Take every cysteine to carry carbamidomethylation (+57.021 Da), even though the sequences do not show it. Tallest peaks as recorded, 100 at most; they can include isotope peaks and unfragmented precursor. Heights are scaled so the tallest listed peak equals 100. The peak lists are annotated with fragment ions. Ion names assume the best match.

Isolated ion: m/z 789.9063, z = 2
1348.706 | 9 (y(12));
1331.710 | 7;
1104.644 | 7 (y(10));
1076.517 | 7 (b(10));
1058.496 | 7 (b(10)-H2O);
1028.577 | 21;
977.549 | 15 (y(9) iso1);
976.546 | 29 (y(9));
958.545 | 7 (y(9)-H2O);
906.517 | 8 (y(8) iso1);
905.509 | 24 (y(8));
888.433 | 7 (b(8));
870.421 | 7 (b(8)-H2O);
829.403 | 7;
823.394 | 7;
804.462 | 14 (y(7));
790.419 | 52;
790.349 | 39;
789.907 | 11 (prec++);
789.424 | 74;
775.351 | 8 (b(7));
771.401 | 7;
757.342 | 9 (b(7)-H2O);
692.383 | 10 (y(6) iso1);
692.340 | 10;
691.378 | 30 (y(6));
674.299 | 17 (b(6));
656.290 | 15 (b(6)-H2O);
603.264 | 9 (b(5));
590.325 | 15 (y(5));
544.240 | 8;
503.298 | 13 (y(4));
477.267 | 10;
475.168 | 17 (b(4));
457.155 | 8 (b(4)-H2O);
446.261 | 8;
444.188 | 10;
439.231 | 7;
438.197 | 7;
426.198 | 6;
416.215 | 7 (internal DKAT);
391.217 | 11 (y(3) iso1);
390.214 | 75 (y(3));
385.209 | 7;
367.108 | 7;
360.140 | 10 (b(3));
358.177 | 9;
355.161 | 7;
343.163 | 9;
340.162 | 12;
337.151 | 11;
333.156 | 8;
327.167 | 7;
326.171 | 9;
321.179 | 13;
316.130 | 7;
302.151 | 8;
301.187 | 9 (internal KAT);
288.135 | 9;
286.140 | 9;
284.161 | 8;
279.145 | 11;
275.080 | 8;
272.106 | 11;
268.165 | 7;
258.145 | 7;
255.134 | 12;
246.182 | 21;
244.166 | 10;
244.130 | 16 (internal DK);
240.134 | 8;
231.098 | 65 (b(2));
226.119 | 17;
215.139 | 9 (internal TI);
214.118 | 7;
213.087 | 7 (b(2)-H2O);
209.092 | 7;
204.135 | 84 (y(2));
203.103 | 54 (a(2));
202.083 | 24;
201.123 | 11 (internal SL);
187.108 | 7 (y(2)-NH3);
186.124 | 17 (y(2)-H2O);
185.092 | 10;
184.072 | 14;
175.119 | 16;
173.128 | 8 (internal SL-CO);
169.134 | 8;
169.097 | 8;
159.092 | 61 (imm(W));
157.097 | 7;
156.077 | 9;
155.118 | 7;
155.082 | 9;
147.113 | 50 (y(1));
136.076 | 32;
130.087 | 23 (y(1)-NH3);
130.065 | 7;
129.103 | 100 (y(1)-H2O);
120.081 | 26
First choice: TEEDKATITSLWGK
Probability correct: 0.99
Mods: none
Calculated monoisotopic mass: 1577.7937 Da
Mass error: +2.8 ppm
Intensity explained: 56%
Bonds covered: 12 of 13
Measured neutral mass: 1577.798 Da

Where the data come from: The sample analysed here came from Homo sapiens. The sample: clinical group: histologically normal; time: fetal; material: liver; extract: basic reversed-phase peptide fractionation; method: basic reversed-phase fractionation, LTQ Orbitrap Elite; fraction: 24. Ion dissociation was performed by HCD.